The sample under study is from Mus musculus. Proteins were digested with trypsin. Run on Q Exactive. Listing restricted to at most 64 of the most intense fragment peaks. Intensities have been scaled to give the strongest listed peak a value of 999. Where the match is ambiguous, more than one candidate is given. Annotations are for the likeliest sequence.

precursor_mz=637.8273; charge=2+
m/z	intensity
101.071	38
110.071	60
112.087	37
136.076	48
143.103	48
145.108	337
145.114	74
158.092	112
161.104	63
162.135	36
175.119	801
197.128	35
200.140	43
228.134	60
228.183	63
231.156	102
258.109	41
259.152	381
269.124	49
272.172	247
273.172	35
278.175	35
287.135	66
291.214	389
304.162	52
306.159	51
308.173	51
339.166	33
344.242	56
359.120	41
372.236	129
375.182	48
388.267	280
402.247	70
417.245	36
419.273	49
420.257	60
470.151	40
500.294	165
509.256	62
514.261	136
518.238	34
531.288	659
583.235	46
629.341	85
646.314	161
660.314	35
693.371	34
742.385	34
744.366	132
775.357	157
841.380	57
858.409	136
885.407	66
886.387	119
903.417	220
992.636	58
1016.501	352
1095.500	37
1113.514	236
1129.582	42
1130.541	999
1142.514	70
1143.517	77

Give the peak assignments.
| m/z | ion |
|---|---|
| 175.119 | y1+ |
| 304.162 | y2+ |
| 417.245 | y3+ |
| 531.288 | y4+ |
| 646.314 | y5+ |
| 775.357 | y6+ |
| 903.417 | y7+ |
| 1016.501 | y8+ |
| 259.152 | b1+ |
| 372.236 | b2+ |
| 500.294 | b3+ |
| 629.341 | b4+ |
| 744.366 | b5+ |
| 858.409 | b6+ |
| 158.092 | y1-NH3+ |
| 287.135 | y2-NH3+ |
| 514.261 | y4-NH3+ |
| 885.407 | y7-H2O+ |
| 886.387 | y7-NH3+ |
| 841.380 | b6-NH3+ |
| 231.156 | a1+ |
| 344.242 | a2+ |
| 200.140 | int(NL-CO) |
| 228.134 | int(NL) |
| 258.109 | int(QE) |
| 359.120 | int(EDN) |
| 101.071 | Q immonium |
| 112.087 | R-NH3 immonium |
| 145.108 | cleaved tag |

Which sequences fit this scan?
[iTRAQ4plex]-NLQEDNLER
P(correct): 0.99
Other possibilities: nothing close